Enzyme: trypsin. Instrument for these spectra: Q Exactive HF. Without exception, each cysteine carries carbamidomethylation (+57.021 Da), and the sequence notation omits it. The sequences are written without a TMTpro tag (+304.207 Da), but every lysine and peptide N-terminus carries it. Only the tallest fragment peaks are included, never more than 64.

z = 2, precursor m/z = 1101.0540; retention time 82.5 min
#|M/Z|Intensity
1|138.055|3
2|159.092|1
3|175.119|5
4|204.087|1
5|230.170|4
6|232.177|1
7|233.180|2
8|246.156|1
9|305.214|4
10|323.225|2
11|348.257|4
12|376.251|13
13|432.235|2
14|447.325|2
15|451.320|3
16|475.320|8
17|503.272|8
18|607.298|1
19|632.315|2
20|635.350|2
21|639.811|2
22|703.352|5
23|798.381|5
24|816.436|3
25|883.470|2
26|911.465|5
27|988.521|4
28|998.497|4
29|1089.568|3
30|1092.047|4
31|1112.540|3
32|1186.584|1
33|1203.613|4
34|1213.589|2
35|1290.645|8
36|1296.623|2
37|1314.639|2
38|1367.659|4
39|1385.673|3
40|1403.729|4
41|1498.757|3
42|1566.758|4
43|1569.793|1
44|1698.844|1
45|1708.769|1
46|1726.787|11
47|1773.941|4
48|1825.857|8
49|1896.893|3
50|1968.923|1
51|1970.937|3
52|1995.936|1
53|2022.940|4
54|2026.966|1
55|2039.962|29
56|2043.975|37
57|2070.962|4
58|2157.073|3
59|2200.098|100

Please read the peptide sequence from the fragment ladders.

Precursor m/z 1101.0540, charge 2+, neutral mass 2200.093 Da.

y fragments, read from the C-terminus, starting with one water and one proton (19.018):
y1 175.119: +156.101 = R
y2 246.156: +71.037 = A
y3 432.235: +186.079 = W
y4 503.272: +71.037 = A
y5 632.315: +129.043 = E
y6 703.352: +71.037 = A
y7 816.436: +113.084 = L/I
y9 988.521: +172.085 = a gap that could be A + T
y10 1089.568: +101.047 = T
y11 1203.613: +114.045 = N
y12 1290.645: +87.032 = S
y13 1403.729: +113.084 = L/I
y14 1566.758: +163.029 = M(+31.99)
y15 1726.787: +160.029 = C(+57.02)
y16 1825.857: +99.070 = V
MH+ exceeds the last y ion by 375.24, corresponding to A with the terminal +304.21

The b ions, taken from the N-terminus, build up from a proton (1.007):
b1 376.251: +375.244 = A with the terminal +304.21
b2 475.320: +99.069 = V
b3 635.350: +160.030 = C(+57.02)
b4 798.381: +163.031 = M(+31.99)
b5 911.465: +113.084 = L/I
b6 998.497: +87.032 = S
b7 1112.540: +114.043 = N
b8 1213.589: +101.049 = T
b9 1314.639: +101.050 = T
b10 1385.673: +71.034 = A
b11 1498.757: +113.084 = L/I
b12 1569.793: +71.036 = A
b13 1698.844: +129.051 = E

Sequence matched: AVCM(diox)LSNTTAIAEAWAR (theoretical mass 2200.094 Da). The mass differences alone cannot distinguish L from I.

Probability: 90%
Matched peaks: 376.251: b1, 1726.787: y15, 1290.645: y12, 1825.857: y16, 503.272: y4, 475.320: b2, 175.119: y1, 798.381: b4, 703.352: y6, 911.465: b5, 1367.659: b10-H2O, 348.257: a1, 1566.758: y14, 1203.613: y11, 1092.047: p-H2O 2+, 305.214: cleaved tag, 988.521: y9, 998.497: b6, 1403.729: y13, 1385.673: b10, 1089.568: y10, 1112.540: b7, 1498.757: b11, 816.436: y7, 1296.623: b9-H2O, 635.350: b3, 1213.589: b8, 883.470: a5, 1314.639: b9, 632.315: y5, 447.325: a2, 432.235: y3, 1569.793: b12, 246.156: y2, 159.092: Imm-W, 1186.584: y11-NH3, 1698.844: b13, 1708.769: y15-H2O